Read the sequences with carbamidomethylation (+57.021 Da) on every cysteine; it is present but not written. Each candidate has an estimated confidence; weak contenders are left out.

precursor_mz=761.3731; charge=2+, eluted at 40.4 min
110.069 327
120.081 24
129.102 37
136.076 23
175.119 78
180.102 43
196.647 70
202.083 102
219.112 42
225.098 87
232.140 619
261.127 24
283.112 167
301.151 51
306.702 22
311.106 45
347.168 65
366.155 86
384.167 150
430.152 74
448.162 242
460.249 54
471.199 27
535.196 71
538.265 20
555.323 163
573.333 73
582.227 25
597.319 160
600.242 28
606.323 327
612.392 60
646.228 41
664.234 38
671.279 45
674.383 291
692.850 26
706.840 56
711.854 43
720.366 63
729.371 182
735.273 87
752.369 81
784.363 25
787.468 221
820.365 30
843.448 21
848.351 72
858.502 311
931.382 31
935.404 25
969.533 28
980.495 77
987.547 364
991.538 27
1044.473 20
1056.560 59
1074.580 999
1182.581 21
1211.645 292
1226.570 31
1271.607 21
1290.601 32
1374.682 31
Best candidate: M(+15.99)YHSEAITLLDGR [99%]
Modified residues: oxidation on M1; Molecular formula: C65H104N18O22S; Monoisotopic mass: 1520.7293 Da; Error: +1.5 ppm; Intensity explained: 86%; Bond coverage: 12 of 12; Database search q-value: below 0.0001; Precursor neutral mass: 1520.732 Da; Residues the ladder does not order: none
Peak labels: {"110.069": "imm(H)", "136.076": "imm(Y)", "175.119": "y1", "225.098": "HS internal", "232.140": "y2", "283.112": "a2", "311.106": "b2", "347.168": "y3", "384.167": "b3-CH4SO", "430.152": "b3-H2O", "448.162": "b3", "460.249": "y4", "471.199": "b4-CH4SO", "535.196": "b4", "555.323": "y5-H2O", "573.333": "y5", "597.319": "y11-H2O^2+", "600.242": "b5-CH4SO", "606.323": "y11^2+", "646.228": "b5-H2O", "664.234": "b5", "671.279": "b6-CH4SO", "674.383": "y6", "729.371": "parent-CH4SO^2+", "735.273": "b6", "752.369": "parent-H2O^2+", "784.363": "b7-CH4SO", "787.468": "y7", "820.365": "a7", "848.351": "b7", "858.502": "y8", "931.382": "b8-H2O", "969.533": "y9-H2O", "987.547": "y9", "1044.473": "b9-H2O", "1056.560": "y10-H2O", "1074.580": "y10", "1211.645": "y11", "1290.601": "b11", "1374.682": "y12"}

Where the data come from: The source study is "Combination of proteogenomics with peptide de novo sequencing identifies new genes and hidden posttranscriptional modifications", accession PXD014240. The sample derives from Sordaria macrospora. Sample details: strain: R19027 (wild type); genotype: wild type; genome: PRJNA391581; material: mycelium; time: 7 days; medium: BMM liquid medium; method: trypsin digestion, pH 8. The protein sample was treated with trypsin for digestion.